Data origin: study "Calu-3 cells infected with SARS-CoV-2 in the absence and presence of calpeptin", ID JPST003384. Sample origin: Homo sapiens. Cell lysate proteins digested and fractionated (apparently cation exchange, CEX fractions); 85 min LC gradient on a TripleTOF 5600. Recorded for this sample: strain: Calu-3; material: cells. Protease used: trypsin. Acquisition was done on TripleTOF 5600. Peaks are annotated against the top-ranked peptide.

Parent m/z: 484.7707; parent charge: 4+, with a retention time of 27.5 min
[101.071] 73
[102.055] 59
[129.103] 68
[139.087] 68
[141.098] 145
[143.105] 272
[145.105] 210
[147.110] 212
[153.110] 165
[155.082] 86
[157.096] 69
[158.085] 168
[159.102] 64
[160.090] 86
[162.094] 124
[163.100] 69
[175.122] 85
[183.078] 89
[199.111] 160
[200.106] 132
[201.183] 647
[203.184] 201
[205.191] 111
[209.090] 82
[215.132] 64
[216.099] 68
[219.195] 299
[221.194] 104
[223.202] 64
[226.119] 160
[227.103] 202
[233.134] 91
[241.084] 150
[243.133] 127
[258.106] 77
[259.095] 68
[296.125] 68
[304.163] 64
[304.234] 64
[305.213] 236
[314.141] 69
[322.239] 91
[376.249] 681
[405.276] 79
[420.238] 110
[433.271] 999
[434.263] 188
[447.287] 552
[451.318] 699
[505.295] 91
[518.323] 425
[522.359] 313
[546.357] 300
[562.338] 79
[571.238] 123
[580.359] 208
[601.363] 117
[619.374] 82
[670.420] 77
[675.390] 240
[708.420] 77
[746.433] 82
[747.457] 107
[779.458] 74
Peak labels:
451.318,y1 +K(+304.21)
522.359,y2 +A
747.457,y4 +PQ
376.249,b1 +(+304.21)-A
447.287,b2 +A
518.323,b3 +A
619.374,b4 +T
601.363,b4-H2O
571.238,int. PESQE
101.071,imm. Q
102.055,imm. E
305.213,intact tag
Top candidate: (+304.21)-AAATPESQEPQAK(+304.21), 0.99
Modifications: an iTRAQ 8-plex tag on the N-terminus and an iTRAQ 8-plex tag on K13
Calculated mass: 1935.0523 Da
Precursor error: +0.7 ppm
Matched intensity: 31%
Bond coverage: 7 of 12
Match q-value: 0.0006
Observed mass: 1935.054 Da